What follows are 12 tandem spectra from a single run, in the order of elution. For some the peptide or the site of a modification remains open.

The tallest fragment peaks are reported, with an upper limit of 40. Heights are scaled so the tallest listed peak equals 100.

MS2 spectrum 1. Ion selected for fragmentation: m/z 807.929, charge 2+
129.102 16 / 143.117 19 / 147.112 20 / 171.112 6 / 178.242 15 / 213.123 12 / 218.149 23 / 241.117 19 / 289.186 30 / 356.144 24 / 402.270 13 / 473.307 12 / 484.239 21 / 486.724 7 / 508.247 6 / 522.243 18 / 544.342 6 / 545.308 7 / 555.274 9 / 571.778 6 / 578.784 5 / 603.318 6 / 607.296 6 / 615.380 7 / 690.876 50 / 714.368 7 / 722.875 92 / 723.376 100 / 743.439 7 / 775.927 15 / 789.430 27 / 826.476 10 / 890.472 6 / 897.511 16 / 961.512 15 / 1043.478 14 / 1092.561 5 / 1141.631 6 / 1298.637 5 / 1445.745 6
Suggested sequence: GIPE[Methyl]DKAM[Oxidation]QAAAIAAK
P(correct): 70%
Competing matches: GIPED[Methyl]KAM[Oxidation]QAAAIAAK (confidence 15%)
Positional isomers that this scan does not fully resolve.
Labelled peaks (best match): {"147.112": "y1", "218.149": "y2", "289.186": "y3", "402.270": "y4", "473.307": "y5", "544.342": "y6", "615.380": "y7", "743.439": "y8", "890.472": "y9", "961.512": "y10", "545.308": "y11²⁺", "722.875": "y14²⁺", "171.112": "b2", "571.778": "b11²⁺", "607.296": "b12²⁺", "129.102": "y1-H2O", "826.476": "y9-CH4SO", "897.511": "y10-CH4SO", "690.876": "y14-CH4SO²⁺", "714.368": "y14-NH3²⁺", "143.117": "a2", "775.927": "p-CH4SO²⁺", "213.123": "PE[Methyl]-CO internal", "241.117": "PE[Methyl] internal", "356.144": "PE[Methyl]D internal", "484.239": "PE[Methyl]DK internal", "555.274": "PE[Methyl]DKA internal", "723.376": "y14²⁺ iso1"}

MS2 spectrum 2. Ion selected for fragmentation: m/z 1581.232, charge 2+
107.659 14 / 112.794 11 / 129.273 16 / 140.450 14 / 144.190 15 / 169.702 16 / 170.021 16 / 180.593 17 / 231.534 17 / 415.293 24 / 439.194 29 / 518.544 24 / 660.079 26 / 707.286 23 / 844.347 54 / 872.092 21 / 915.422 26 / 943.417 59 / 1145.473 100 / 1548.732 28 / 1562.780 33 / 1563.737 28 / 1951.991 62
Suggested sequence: GVEEEYHVSDPNAVWGM[Oxidation]ESTEARPVVEK picked at isotope +1
P(correct): 45%
Competing matches: GVEEEYHVSDPNAVW[Oxidation]GMESTEARPVVEK picked at isotope +1 (confidence 10%); anything else (confidence 45%)
Positional isomers that this scan does not fully resolve.
Labelled peaks (best match): {"707.286": "b6", "844.347": "b7", "943.417": "b8", "1145.473": "b10", "1951.991": "y18-CH4SO", "915.422": "a8", "1548.732": "p-CH4SO²⁺", "439.194": "HVSD internal"}

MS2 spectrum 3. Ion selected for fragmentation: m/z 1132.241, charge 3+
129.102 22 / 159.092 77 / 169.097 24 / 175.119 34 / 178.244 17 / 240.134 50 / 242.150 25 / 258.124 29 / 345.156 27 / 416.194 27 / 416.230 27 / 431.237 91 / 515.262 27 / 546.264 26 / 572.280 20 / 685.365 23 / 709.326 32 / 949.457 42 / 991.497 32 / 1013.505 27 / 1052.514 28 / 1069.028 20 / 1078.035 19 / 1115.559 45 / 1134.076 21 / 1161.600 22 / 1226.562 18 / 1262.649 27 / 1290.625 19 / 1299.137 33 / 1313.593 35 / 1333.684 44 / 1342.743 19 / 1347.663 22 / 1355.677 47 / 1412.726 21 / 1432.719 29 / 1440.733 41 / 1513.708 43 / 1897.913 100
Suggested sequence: not identified

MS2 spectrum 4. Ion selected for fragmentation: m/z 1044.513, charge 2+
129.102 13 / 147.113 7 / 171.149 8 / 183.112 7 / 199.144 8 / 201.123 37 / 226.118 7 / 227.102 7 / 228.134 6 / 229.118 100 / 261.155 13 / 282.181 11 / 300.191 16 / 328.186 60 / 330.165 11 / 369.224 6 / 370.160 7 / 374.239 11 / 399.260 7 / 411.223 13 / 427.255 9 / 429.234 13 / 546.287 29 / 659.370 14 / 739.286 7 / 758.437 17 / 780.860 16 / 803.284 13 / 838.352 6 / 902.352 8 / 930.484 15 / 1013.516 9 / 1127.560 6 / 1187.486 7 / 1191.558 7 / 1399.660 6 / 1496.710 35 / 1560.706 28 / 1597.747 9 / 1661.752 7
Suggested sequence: VEVVTPEE[Methyl]NM[Oxidation]GDVIGDLNK
P(correct): 45%
Competing matches: VEVVTPE[Methyl]ENM[Oxidation]GDVIGDLNK (confidence 45%)
Positional isomers that this scan does not fully resolve.
Protein's organism: Prevotella intermedia
Labelled peaks (best match): {"147.113": "y1", "261.155": "y2", "374.239": "y3", "546.287": "y5", "659.370": "y6", "758.437": "y7", "930.484": "y9", "1191.558": "y11", "1560.706": "y14", "780.860": "y14²⁺", "1661.752": "y15", "229.118": "b2", "328.186": "b3", "427.255": "b4", "129.102": "y1-H2O", "1013.516": "y10-CH4SO", "1127.560": "y11-CH4SO", "1399.660": "y13-CH4SO", "1496.710": "y14-CH4SO", "201.123": "a2", "300.191": "a3", "399.260": "a4", "171.149": "VV-CO internal", "199.144": "VV internal", "227.102": "PE internal", "228.134": "LN internal", "370.160": "PEE[Methyl] internal", "429.234": "EVVT internal"}

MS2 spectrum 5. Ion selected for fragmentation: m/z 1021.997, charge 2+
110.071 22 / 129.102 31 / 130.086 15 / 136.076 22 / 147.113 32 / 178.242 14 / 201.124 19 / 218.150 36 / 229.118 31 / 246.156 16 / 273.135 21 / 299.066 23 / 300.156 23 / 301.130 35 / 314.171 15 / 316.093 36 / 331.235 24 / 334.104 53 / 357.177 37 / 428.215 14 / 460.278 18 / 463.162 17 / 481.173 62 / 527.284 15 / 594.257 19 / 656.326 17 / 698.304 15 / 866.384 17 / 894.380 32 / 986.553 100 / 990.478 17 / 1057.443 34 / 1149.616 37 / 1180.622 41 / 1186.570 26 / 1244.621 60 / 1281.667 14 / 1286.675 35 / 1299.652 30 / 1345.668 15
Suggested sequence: DW[Dioxidation]FLYHYPSATAVELAK
P(correct): 90%
Modifications: dioxidation on W2 | Theoretical neutral mass: 2041.9785 Da
Labelled peaks: {"147.113": "y1", "218.150": "y2", "331.235": "y3", "460.278": "y4", "986.553": "y10", "1149.616": "y11", "1286.675": "y12", "334.104": "b2", "481.173": "b3", "594.257": "b4", "894.380": "b6", "1057.443": "b7", "129.102": "y1-H2O", "130.086": "y1-NH3", "201.124": "y2-NH3", "316.093": "b2-H2O", "463.162": "b3-H2O", "698.304": "b11-H2O²⁺", "866.384": "a6", "229.118": "VE internal", "273.135": "YH-CO internal", "300.156": "AVE internal", "301.130": "YH internal", "314.171": "ELA internal", "357.177": "PSAT internal", "428.215": "PSATA internal", "527.284": "PSATAV internal", "110.071": "imm(H)", "136.076": "imm(Y)"}

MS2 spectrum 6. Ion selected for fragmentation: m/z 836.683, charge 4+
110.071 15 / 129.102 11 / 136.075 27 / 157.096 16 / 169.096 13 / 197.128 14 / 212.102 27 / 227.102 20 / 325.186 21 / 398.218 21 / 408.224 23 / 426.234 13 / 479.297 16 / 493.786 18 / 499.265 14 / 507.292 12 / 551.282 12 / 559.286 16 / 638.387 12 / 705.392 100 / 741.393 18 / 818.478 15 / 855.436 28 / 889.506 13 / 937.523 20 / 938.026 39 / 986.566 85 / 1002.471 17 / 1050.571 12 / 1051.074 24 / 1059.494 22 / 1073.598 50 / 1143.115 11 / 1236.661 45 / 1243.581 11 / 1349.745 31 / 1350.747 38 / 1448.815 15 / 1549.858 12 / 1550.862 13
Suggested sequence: FLHTLENM[Oxidation]GPSPEPNLTVLYSPALPEGFKK picked at isotope +1
P(correct): 90%
Modifications: oxidation on M8 | Theoretical neutral mass: 3341.7006 Da
Labelled peaks: {"479.297": "y4", "705.392": "y6", "818.478": "y7", "889.506": "y8", "986.566": "y9", "493.786": "y9²⁺", "1073.598": "y10", "1236.661": "y11", "1349.745": "y12", "1448.815": "y13", "1549.858": "y14", "937.523": "y17²⁺", "1050.571": "y19²⁺", "398.218": "b3", "499.265": "b4", "741.393": "b6", "855.436": "b7", "1002.471": "b8", "1059.494": "b9", "1243.581": "b11", "129.102": "y1-H2O", "169.096": "PA internal", "212.102": "PN internal", "227.102": "PE internal", "325.186": "PNL internal", "426.234": "PNLT internal", "551.282": "PEPNL internal", "559.286": "PEGFK internal", "638.387": "PNLTVL internal", "110.071": "imm(H)", "136.075": "imm(Y)", "938.026": "y17²⁺ iso1", "1051.074": "y19²⁺ iso1", "1350.747": "y12 iso1", "1550.862": "y14 iso1"}

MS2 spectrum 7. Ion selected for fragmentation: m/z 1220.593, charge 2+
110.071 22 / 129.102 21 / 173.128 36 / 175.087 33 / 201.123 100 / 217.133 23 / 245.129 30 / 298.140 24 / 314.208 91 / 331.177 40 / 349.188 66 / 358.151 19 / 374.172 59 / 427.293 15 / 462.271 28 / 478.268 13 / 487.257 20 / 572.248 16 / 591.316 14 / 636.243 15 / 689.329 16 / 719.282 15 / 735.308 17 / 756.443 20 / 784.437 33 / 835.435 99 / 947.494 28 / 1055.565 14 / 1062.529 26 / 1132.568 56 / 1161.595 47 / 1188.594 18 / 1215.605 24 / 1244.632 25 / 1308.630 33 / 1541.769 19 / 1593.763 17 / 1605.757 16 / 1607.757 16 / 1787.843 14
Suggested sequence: TVLIYGHYDVM[Oxidation]PAEPFELW[Oxidation]K
P(correct): 75%
Competing matches: anything else (confidence 25%)
Labelled peaks: {"349.188": "y2", "462.271": "y3", "591.316": "y4", "835.435": "y6", "1132.568": "y9", "201.123": "b2", "314.208": "b3", "427.293": "b4", "784.437": "b7", "947.494": "b8", "1062.529": "b9", "1161.595": "b10", "1308.630": "b11", "1605.757": "b14", "129.102": "y1-H2O", "331.177": "y2-H2O", "1215.605": "y10-CH4SO", "1244.632": "b11-CH4SO", "1541.769": "b14-CH4SO", "173.128": "a2", "756.443": "a7", "1188.594": "p-CH4SO²⁺", "217.133": "PF-CO internal", "245.129": "PF internal", "298.140": "PAE internal", "358.151": "YGH internal", "374.172": "EPF internal", "487.257": "PFEL internal", "689.329": "PFELW[Oxidation] internal", "110.071": "imm(H)"}

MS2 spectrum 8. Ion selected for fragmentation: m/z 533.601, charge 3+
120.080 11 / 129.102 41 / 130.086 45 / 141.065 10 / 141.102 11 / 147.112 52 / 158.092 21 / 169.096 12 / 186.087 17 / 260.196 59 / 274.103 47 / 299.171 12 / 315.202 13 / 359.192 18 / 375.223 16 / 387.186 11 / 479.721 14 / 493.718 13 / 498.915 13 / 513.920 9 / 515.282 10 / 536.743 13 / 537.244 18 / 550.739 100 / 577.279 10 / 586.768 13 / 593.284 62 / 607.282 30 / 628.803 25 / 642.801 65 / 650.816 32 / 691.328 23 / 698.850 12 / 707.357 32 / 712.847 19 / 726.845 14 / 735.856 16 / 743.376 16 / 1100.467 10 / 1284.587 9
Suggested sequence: NALFYLPENLAPAK and a calcium ion in place of two protons (+37.947 Da), position not fixed by the fragments
P(correct): 40%
Competing matches: anything else (confidence 60%)
Labelled peaks: {"147.112": "y1", "315.202": "y3", "577.279": "y10²⁺", "650.816": "y11²⁺", "707.357": "y12²⁺", "186.087": "b2", "299.171": "b3", "1100.467": "b9", "1284.587": "b11", "129.102": "y1-H2O", "130.086": "y1-NH3", "158.092": "a2", "120.080": "imm(F)"}

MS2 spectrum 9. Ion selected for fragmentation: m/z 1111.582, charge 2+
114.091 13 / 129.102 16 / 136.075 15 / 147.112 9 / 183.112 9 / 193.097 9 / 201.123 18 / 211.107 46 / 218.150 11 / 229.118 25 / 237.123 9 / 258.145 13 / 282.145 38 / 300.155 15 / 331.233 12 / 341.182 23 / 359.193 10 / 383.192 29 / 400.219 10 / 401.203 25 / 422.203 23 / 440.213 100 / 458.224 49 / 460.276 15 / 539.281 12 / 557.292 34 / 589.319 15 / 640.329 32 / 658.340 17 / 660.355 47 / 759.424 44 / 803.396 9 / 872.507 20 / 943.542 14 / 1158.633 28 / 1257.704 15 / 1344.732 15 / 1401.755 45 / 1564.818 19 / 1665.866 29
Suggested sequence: [Acetyl]-VSATGVTYGSVNTAIVAEELAK
P(correct): 90%
Modifications: acetylation on the N-terminus | Theoretical neutral mass: 2221.1478 Da | Protein's organism: Prevotella intermedia
Labelled peaks: {"147.112": "y1", "218.150": "y2", "331.233": "y3", "460.276": "y4", "589.319": "y5", "660.355": "y6", "759.424": "y7", "872.507": "y8", "943.542": "y9", "1158.633": "y11", "1257.704": "y12", "1344.732": "y13", "1401.755": "y14", "1564.818": "y15", "1665.866": "y16", "229.118": "b2", "300.155": "b3", "401.203": "b4", "458.224": "b5", "557.292": "b6", "658.340": "b7", "129.102": "y1-H2O", "211.107": "b2-H2O", "282.145": "b3-H2O", "383.192": "b4-H2O", "440.213": "b5-H2O", "539.281": "b6-H2O", "640.329": "b7-H2O", "803.396": "b8-H2O", "114.091": "a1", "201.123": "a2", "258.145": "TGV internal", "359.193": "TGVT internal", "400.219": "NTAI internal", "136.075": "imm(Y)"}

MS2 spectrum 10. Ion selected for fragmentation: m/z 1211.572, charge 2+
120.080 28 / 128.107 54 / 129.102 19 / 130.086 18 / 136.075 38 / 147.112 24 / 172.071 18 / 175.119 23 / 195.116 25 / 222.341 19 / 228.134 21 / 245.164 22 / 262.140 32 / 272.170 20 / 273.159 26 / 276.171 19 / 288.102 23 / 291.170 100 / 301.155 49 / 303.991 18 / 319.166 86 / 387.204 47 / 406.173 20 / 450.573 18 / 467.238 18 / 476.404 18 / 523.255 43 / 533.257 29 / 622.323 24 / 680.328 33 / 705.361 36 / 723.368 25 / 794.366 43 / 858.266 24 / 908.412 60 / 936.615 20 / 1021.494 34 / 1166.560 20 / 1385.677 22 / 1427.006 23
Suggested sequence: [Acetyl]-LYFGVTIC[Carbamidomethyl]NQYINNFGDVDK
P(correct): 85%
Competing matches: anything else (confidence 15%)
Modifications: acetylation on the N-terminus and carbamidomethylation on C8 | Theoretical neutral mass: 2421.1311 Da
Labelled peaks: {"147.112": "y1", "262.140": "y2", "533.257": "y5", "680.328": "y6", "794.366": "y7", "908.412": "y8", "1021.494": "y9", "319.166": "b2", "523.255": "b4", "622.323": "b5", "723.368": "b6", "129.102": "y1-H2O", "130.086": "y1-NH3", "301.155": "b2-H2O", "705.361": "b6-H2O", "128.107": "a1", "291.170": "a2", "228.134": "IN internal", "406.173": "NQY internal", "120.080": "imm(F)", "136.075": "imm(Y)"}

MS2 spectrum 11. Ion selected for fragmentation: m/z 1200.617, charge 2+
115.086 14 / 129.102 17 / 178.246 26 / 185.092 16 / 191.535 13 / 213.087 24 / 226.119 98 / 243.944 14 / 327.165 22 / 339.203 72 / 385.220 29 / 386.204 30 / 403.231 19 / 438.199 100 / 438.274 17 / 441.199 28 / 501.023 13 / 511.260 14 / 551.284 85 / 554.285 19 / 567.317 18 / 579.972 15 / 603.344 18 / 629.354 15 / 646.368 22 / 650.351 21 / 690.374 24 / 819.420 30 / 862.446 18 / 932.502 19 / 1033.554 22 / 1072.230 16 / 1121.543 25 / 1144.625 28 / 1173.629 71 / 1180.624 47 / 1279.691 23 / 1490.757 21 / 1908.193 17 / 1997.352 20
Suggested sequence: [Delta:H(2)C(2)]-ADPQLVEDNLVFTLESTVQQK
P(correct): 90%
Modifications: an acetaldehyde adduct on the N-terminus | Theoretical neutral mass: 2399.2220 Da
Labelled peaks: {"403.231": "y3", "603.344": "y5", "690.374": "y6", "819.420": "y7", "932.502": "y8", "1033.554": "y9", "1180.624": "y10", "1279.691": "y11", "213.087": "b2", "438.199": "b4", "551.284": "b5", "650.351": "b6", "1121.543": "b10", "129.102": "y1-H2O", "385.220": "y3-H2O", "386.204": "y3-NH3", "185.092": "a2", "226.119": "PQ internal", "339.203": "PQL internal", "438.274": "PQLV internal", "567.317": "PQLVE internal"}

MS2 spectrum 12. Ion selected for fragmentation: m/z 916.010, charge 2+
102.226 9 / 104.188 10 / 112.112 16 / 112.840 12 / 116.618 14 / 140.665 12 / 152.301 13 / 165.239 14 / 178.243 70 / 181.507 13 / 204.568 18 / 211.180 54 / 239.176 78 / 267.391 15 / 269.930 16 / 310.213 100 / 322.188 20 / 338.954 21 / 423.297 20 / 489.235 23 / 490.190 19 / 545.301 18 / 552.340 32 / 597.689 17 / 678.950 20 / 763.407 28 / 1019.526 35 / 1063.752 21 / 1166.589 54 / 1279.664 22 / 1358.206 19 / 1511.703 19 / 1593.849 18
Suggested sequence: [Delta:H(2)C(2)]-VLAIELFNAAQALEFR
P(correct): 85%
Competing matches: anything else (confidence 15%)
Modifications: an acetaldehyde adduct on the N-terminus | Theoretical neutral mass: 1830.0040 Da
Labelled peaks: {"322.188": "y2", "763.407": "y6", "1019.526": "y9", "1166.589": "y10", "239.176": "b2", "310.213": "b3", "423.297": "b4", "552.340": "b5", "211.180": "a2"}

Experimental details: The specimen is from Prevotella intermedia ATCC 25611 = DSM 20706. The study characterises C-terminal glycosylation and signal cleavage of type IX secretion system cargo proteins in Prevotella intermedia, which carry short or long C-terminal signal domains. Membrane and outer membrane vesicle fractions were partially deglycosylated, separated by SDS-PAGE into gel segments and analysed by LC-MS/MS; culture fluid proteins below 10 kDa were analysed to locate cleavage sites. Experimental condition: strain: ATCC 25611; medium: brain-heart infusion and tryptic soy broth with hemin, vitamin K and cysteine; time: 24 h growth. enzyme=trypsin. The mass spectrometer used for acquisition was Orbitrap Fusion Lumos.